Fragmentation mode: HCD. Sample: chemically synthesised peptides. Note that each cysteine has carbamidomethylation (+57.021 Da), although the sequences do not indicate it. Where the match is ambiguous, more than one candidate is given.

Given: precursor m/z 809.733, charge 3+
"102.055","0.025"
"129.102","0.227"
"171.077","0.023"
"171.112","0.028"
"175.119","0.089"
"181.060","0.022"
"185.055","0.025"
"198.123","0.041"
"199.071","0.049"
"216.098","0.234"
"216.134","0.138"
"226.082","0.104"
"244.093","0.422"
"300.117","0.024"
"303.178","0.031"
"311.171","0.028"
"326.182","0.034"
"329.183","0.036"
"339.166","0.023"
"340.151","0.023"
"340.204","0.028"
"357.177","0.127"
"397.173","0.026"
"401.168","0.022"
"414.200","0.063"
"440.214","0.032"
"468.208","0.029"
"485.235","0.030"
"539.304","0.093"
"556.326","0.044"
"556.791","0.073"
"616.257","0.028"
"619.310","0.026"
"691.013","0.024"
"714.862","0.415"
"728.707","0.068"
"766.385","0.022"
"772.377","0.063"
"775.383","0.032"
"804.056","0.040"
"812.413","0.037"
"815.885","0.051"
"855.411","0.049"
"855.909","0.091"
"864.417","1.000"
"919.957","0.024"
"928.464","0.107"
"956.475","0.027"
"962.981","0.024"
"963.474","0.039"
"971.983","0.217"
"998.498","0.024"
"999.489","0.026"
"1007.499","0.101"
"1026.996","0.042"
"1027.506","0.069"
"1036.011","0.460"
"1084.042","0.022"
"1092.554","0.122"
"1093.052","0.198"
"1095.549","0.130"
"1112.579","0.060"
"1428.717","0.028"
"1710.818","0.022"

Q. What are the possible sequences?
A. NELGASKPSDTSQPWCIPRQR
Reliability: 0.99

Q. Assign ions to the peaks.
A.
102.055	immonium E
171.112	int. LG
175.119	y1
198.123	int. SK-H2O
216.098	a2
216.134	int. SK
226.082	b2-H2O
244.093	b2
300.117	int. PSD
303.178	y2
329.183	a3
339.166	b3-H2O
340.151	b3-NH3
357.177	b3
397.173	b4-NH3
401.168	int. PSDT
414.200	b4
468.208	b5-NH3
485.235	b5
539.304	y4-NH3
556.326	y4
556.791	y8^2+
616.257	int. PSDTSQ
691.013	y18^3+
714.862	y11^2+
728.707	y19^3+
772.377	y12^2+
804.056	precursor-NH3^3+
812.413	y6-NH3
815.885	y13^2+
855.411	y14-H2O^2+
855.909	y14-NH3^2+
864.417	y14^2+
919.957	y15-NH3^2+
928.464	y15^2+
962.981	y16-H2O^2+
963.474	y16-NH3^2+
971.983	y16^2+
998.498	y7-NH3
1007.499	y17^2+
1026.996	y18-H2O^2+
1027.506	y18-NH3^2+
1036.011	y18^2+
1084.042	y19-NH3^2+
1092.554	y19^2+
1093.052	y19^2+ isotope
1095.549	y8-NH3
1112.579	y8
1428.717	y11